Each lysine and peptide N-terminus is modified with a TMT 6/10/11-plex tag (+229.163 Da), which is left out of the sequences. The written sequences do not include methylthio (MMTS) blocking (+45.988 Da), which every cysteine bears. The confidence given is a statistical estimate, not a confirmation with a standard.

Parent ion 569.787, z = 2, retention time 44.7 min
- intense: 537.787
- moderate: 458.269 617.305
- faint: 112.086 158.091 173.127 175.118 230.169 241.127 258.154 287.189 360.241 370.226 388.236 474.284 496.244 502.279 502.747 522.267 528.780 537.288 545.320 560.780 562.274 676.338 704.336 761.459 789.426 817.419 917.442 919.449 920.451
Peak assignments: 175.118 (y1 +R), 522.267 (y4 +SLM[+15.9949]), 287.189 (b1 +G), 388.236 (b2 +T), 502.279 (b3 +N), 617.305 (b4 +D), 704.336 (b5 +S), 817.419 (b6 +L), 158.091 (y1-NH3), 258.154 (y2-CH4SO), 458.269 (y4-CH4SO), 370.226 (b2-H2O), 360.241 (a2), 474.284 (a3), 676.338 (a5), 789.426 (a6), 537.787 (prec-CH4SO++), 560.780 (prec-H2O++), 112.086 (imm R-NH3), 230.169 (cleaved tag)
Proposed peptide: GTNDSLM[+15.9949]R
Confidence: 0.99
Other contenders: nothing close
Elemental formula: C42[13C]4H80N13[15N]O17S | Intensity explained: 87% | Cleavages seen: 7 of 7 | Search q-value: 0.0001

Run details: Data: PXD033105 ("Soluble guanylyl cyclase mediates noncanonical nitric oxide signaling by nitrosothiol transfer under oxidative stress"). The study's record names Mus musculus and Rattus norvegicus. enzyme=trypsin. MS/MS acquired on Q Exactive HF.